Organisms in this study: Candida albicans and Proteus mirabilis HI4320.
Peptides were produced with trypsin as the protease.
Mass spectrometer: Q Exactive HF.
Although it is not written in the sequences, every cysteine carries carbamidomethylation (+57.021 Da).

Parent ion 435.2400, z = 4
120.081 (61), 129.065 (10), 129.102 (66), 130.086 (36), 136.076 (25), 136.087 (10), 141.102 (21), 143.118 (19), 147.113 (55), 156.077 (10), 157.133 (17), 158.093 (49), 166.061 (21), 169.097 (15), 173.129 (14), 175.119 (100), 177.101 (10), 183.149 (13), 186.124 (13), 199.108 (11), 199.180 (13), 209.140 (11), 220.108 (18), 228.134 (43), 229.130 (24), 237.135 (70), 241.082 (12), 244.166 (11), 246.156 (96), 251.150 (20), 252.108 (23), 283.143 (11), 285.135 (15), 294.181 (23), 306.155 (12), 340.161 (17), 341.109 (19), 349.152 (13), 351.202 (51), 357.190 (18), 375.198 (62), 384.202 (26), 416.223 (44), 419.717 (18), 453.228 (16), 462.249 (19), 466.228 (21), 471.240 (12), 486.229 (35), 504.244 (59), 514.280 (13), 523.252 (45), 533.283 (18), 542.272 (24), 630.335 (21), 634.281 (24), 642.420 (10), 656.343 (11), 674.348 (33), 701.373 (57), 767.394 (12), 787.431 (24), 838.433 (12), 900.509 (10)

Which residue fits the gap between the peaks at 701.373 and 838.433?
The two peaks differ by 137.060; this matches histidine (H), residue mass 137.059.

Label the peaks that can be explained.
175.119 is y1+, 246.156 is y2+, 375.198 is y3+, 504.244 is y4+, 674.348 is y6+, 787.431 is y7+, 900.509 is y8+, 169.097 is b2+, 533.283 is b5+, 630.335 is b6+, 701.373 is b7+, 838.433 is b8+, 419.717 is b8++, 158.093 is y1-NH3+, 229.130 is y2-NH3+, 357.190 is y3-H2O+, 486.229 is y4-H2O+, 141.102 is a2+, 306.155 is int(PAH), 462.249 is int(PLHN)

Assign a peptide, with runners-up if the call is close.
APLHNPAHLIGIEEAR (confident, 99%)

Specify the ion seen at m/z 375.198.
The ion y3+ accounts for m/z 375.198: the last 3 residues (EAR), charge 1+.

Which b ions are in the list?
b2, b5, b6, b7 and b8.

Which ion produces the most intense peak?
The ion y1+ accounts for m/z 175.119: the last residue (R), charge 1+.

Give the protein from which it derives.
Acetate kinase (ackA, B4EZD9, Proteus mirabilis), residues 120 to 135.